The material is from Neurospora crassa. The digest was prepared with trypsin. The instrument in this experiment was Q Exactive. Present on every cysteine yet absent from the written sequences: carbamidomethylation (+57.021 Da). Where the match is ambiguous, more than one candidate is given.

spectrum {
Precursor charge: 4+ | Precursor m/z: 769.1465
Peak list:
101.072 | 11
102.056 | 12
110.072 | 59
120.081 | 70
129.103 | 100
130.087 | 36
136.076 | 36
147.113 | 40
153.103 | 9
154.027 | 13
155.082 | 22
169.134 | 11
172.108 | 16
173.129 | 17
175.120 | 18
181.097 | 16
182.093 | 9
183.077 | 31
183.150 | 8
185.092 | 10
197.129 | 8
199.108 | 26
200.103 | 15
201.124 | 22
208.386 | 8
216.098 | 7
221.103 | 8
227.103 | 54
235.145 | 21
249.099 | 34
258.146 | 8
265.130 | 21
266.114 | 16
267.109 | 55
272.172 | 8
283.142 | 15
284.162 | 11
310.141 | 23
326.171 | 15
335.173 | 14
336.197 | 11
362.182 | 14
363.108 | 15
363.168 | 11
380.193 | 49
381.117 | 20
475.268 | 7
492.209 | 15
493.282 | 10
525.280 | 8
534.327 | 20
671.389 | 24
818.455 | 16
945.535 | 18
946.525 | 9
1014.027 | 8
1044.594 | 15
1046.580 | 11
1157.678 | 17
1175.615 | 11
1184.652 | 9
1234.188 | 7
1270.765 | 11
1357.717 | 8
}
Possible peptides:
* QAT(+79.97)PEVTTVERPLPVSLEDLFHGTTKK 90%
Chemical formula: C133H218N35O46P; Precursor mass error: +1.2 ppm; Matched intensity: 50%; Species: Neurospora crassa; Order not shown by the fragments: Q1-A2, P4-E5, T7-L17, D19-L20, G23-K26
Peak labels:
129.103,y1-H2O+
120.081,imm F
110.072,imm H
380.193,b4-H3PO4+
147.113,y1+
130.087,y1-NH3+
183.077,b2-NH3+
671.389,y6+
534.327,y5+
381.117,b3+
172.108,a2+
818.455,y7+
326.171,int. PEV
200.103,b2+
363.108,b3-H2O+
283.142,b3-H3PO4+
102.056,imm E
336.197,y6++
101.072,a1+
1046.580,y9+
1175.615,y10+
284.162,int. PVS
1184.652,y21++
182.093,b2-H2O+
1357.717,y12-H2O+
1234.188,y22++